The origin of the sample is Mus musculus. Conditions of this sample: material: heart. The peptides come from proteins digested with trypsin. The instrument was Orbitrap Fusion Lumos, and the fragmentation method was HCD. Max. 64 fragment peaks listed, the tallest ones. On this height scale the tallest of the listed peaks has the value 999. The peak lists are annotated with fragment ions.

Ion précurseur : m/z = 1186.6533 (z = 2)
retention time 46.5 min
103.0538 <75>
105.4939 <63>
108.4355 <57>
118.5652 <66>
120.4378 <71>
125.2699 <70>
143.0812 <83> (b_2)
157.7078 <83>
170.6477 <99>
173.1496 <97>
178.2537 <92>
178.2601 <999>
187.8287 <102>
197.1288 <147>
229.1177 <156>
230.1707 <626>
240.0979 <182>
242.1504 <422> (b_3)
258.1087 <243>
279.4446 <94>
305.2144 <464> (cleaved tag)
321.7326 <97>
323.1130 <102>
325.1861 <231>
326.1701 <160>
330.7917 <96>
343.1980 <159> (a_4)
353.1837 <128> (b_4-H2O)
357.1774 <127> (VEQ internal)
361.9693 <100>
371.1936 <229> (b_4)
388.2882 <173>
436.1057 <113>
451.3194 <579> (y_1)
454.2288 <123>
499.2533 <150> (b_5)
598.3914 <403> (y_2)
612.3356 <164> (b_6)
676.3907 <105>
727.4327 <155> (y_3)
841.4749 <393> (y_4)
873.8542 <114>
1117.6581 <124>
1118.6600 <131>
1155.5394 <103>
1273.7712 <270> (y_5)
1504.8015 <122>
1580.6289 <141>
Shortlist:
#1 AAVEQLTEEQK(tmtpro)NEFK(tmtpro) (near certain, 99%)
Mods: a TMTpro tag on K11 and a TMTpro tag on K15
Precursor error: +1.7 ppm
Matched intensity: 41%
Bond coverage: 10 of 14
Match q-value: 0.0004
Organism: Mus musculus